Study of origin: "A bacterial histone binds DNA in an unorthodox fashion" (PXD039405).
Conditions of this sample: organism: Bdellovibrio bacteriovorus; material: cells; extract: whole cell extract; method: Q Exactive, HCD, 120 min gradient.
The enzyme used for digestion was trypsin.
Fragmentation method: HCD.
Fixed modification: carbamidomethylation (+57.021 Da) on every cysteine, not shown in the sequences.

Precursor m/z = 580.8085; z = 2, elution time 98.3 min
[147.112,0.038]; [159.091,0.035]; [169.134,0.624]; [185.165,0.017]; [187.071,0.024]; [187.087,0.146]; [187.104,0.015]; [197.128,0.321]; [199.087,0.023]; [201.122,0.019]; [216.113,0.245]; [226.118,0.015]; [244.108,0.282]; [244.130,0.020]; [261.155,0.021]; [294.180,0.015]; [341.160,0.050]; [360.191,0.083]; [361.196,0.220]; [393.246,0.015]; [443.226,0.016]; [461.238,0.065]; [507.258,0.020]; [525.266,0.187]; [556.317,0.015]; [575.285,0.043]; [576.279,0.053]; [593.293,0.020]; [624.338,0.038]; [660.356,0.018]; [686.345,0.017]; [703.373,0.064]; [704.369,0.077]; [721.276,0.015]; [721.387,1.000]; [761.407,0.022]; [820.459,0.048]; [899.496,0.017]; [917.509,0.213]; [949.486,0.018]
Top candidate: GWPVPVYTNK - firm, 99%
Mods: none; Elemental formula: C56H81N13O14; Theoretical neutral mass: 1159.6026 Da; Error: -0.1 ppm; Intensity explained: 90%; Bond coverage: 7 of 9; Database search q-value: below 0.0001; Precursor neutral mass: 1159.602 Da
Peaks accounted for: 147.11: y1, 261.16: y2, 525.27: y4, 624.34: y5, 721.39: y6, 361.20: y6(2+), 820.46: y7, 917.51: y8, 244.11: b2, 341.16: b3, 244.13: y2-NH3, 507.26: y4-H2O, 703.37: y6-H2O, 704.37: y6-NH3, 899.50: y8-H2O, 216.11: a2, 169.13: int PV-CO, 197.13: int PV, 294.18: int PVP, 360.19: int PVY, 393.25: int PVPV, 461.24: int PVYT, 556.32: int PVPVY, 575.29: int PVYTN, 159.09: W immonium